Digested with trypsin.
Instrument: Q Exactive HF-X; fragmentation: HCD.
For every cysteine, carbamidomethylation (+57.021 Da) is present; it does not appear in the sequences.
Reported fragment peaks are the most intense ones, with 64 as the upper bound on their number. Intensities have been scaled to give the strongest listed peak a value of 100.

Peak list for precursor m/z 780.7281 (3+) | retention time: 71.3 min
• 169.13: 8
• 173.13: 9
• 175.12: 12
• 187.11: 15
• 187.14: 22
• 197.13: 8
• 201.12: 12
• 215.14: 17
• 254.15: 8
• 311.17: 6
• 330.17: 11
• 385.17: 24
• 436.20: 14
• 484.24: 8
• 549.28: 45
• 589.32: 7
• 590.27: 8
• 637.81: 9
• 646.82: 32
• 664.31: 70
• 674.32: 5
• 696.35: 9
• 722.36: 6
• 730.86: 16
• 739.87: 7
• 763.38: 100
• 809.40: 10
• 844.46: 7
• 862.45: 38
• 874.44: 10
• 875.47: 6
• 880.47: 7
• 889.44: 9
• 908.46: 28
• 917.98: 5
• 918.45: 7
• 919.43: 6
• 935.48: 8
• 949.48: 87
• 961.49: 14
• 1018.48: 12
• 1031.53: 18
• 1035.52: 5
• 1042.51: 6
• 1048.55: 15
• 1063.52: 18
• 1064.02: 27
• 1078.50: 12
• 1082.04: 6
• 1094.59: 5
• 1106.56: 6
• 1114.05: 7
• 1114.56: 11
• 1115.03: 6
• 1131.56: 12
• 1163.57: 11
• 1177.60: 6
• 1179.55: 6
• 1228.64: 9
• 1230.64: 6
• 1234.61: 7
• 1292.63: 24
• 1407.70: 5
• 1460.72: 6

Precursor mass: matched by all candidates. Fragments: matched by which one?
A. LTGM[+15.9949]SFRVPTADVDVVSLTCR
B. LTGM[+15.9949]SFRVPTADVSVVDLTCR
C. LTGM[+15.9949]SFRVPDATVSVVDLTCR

The peptide is LTGM[+15.9949]SFRVPTADVSVVDLTCR (B).

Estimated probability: 99%
Annotated peaks: 175.12 = y1, 436.20 = y3, 549.28 = y4, 664.31 = y5, 763.38 = y6, 862.45 = y7, 949.48 = y8, 1048.55 = y9, 1163.57 = y10, 1234.61 = y11, 917.98 = y16^2+, 961.49 = y17^2+, 1063.52 = y19^2+, 1114.05 = y20^2+, 215.14 = b2, 809.40 = b7, 908.46 = b8, 1106.56 = b10, 1177.60 = b11, 1292.63 = b12, 646.82 = b12^2+, 696.35 = b13^2+, 739.87 = b14^2+, 1031.53 = y9-NH3, 1082.04 = y20-CH4SO^2+, 197.13 = b2-H2O, 254.15 = b3-H2O, 637.81 = b12-H2O^2+, 1460.72 = b14-H2O, 730.86 = b14-H2O^2+, 187.14 = a2, 880.47 = a8, 187.11 = internal-VS, 330.17 = internal-DLT, 385.17 = internal-PTAD, 484.24 = internal-PTADV, 1064.02 = y19^2+ iso1, 1114.56 = y20^2+ iso1